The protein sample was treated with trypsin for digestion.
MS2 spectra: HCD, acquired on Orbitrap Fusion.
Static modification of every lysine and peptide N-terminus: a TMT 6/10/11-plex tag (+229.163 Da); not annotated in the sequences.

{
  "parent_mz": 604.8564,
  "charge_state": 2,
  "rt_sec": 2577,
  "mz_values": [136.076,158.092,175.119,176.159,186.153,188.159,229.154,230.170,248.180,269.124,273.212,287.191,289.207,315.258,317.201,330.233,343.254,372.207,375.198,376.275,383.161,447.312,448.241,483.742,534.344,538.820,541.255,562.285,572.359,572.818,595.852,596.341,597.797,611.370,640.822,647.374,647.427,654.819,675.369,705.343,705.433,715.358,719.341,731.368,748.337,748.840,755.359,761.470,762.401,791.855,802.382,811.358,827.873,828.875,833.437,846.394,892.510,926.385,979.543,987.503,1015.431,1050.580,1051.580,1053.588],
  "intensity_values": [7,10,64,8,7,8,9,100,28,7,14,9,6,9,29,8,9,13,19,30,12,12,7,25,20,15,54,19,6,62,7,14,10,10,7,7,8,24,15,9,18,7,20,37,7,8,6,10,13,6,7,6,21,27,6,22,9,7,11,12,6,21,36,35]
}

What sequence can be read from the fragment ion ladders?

Precursor neutral mass is 1207.698 Da (m/z 604.8564, charge state 2+).

With water plus a proton (19.018) as the starting point, the y ladder from the C-terminus reads:
y1 376.275: +357.257 = K(+229.16)
y2 447.312: +71.037 = A
y3 534.344: +87.032 = S
y4 647.427: +113.083 = L/I
y5 761.470: +114.043 = N
y6 892.510: +131.040 = M
From the final y ion to the full peptide (MH+): 316.20 = S with the terminal +229.16

From the N-terminus, the b series, with one proton (1.007) as its origin:
b1 317.201: +316.194 = S with the terminal +229.16
b2 448.241: +131.040 = M
b3 562.285: +114.044 = N
b4 675.369: +113.084 = L/I
b5 762.401: +87.032 = S
b6 833.437: +71.036 = A
Delta mass, final b ion to full peptide (MH+ minus water): 357.26 = K(+229.16)

We match the spectrum to SMNLSAK, calculated mass 1207.700 Da. The steps do not tell L from I, so the letters chosen there are not shown by the ladders.

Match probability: 99%
Labelled peaks: 230.170 [whole tag], 289.207 [a1], 317.201 [b1], 376.275 [y1], 447.312 [y2], 448.241 [b2], 534.344 [y3], 562.285 [b3], 595.852 [precursor-H2O++], 596.341 [precursor-NH3++], 647.374 [a4], 647.427 [y4], 675.369 [b4], 761.470 [y5], 762.401 [b5], 833.437 [b6], 892.510 [y6]